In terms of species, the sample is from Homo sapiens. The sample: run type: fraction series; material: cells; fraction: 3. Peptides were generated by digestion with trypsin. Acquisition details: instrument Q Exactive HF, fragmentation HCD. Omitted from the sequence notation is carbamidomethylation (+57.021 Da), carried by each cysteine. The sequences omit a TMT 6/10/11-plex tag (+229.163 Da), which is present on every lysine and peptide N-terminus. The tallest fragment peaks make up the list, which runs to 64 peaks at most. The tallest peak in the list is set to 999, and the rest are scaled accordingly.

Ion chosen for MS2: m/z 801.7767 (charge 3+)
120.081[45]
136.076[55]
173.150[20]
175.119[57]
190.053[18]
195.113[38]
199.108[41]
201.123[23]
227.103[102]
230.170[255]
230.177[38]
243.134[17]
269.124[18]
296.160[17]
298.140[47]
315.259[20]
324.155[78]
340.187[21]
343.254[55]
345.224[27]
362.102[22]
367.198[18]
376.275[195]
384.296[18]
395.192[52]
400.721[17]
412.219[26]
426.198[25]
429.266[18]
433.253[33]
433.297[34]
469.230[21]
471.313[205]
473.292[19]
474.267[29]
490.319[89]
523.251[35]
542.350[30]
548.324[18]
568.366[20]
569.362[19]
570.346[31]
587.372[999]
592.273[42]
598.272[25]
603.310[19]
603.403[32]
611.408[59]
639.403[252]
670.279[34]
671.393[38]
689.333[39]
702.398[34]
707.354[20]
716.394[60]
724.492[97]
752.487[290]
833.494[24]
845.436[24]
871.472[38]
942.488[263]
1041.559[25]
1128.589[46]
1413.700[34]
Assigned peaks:
* 230.17 = tag ion
* 376.28 = y1
* 429.27 = b2
* 473.29 = y2-NH3
* 490.32 = y2
* 542.35 = b3
* 603.40 = y3
* 671.39 = b4
* 833.49 = y5
* 871.47 = b6
ID: QALEEAATADLDITEINK
ID confidence: highly likely
Modifications: only the fixed ones
Monoisotopic mass: 2402.2946 Da
Bonds covered: 8 of 17
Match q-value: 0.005
Protein's organism: Homo sapiens
Precursor neutral mass: 2402.308 Da
Stretches of unproven order: Q1-A2, E5-A6, A7-I13, T14-E15
Probably co-isolated: LQPALPPEAQSVPELEEVAR, charge 3, m/z 801.44; its peaks: y1 175.12, y3 345.22, b2 471.31, y4 474.27, b3 568.37, y5 603.31, b4 639.40, y6 716.39, b5 752.49, y7 845.44, y8 942.49, y9 1041.56, y10 1128.59